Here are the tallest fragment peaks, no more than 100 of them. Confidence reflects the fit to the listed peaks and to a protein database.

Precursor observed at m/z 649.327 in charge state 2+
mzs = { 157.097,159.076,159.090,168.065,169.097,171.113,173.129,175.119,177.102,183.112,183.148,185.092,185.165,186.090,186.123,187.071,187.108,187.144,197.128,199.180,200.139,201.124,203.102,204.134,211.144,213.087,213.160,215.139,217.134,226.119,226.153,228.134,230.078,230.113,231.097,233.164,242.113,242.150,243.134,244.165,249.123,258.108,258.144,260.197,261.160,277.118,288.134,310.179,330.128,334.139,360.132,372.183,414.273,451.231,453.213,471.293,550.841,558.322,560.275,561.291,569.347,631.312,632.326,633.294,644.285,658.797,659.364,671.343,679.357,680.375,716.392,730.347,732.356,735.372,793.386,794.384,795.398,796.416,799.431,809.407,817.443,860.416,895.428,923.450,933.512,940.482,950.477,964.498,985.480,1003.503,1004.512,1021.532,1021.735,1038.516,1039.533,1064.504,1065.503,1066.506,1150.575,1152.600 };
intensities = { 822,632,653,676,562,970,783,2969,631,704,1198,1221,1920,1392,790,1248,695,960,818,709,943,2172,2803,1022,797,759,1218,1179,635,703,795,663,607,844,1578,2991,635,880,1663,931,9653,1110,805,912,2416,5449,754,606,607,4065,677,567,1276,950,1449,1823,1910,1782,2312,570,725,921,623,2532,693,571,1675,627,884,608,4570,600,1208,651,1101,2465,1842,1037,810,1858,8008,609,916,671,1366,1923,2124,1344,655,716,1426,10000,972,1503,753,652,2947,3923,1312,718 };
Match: FEGFTGTSGPLGK
Confidence in the match: 99%
Modifications: none; Formula: C59H88N14O19; Theoretical neutral mass: 1296.6350 Da; Share of listed intensity explained: 37%; Bonds covered: 10 of 12; Source protein: Uncharacterized protein LOC107769043 (LOC107769043, A0A1S3XVH9); Position in protein: 307-319; Order not shown by the fragments: P10-L11, G12-K13
Labelled peaks:
y2-H2O: 186.123
y2-NH3: 187.108
y2: 204.134
internal-SGP: 242.113
a2: 249.123
b2: 277.118
b3: 334.139
y4: 414.273
y5: 471.293
y6: 558.322
y7: 659.364
y8: 716.392
y9-H2O: 799.431
y9: 817.443
y10: 964.498
y11-H2O: 1003.503
y11-NH3: 1004.512
y11: 1021.532
y12: 1150.575

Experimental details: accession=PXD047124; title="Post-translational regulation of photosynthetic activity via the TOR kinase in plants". The sample derives from Nicotiana benthamiana. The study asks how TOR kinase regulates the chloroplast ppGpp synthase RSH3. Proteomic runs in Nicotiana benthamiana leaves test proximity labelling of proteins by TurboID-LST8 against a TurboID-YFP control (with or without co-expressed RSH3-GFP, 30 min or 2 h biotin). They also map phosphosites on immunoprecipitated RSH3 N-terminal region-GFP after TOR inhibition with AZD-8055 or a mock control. The sample: material: leaf; treatment: biotin labelling; time: 30 min; extract: streptavidin enrichment of biotinylated proteins. Enzymatic digestion was performed using trypsin. Instrument: Q Exactive, HCD.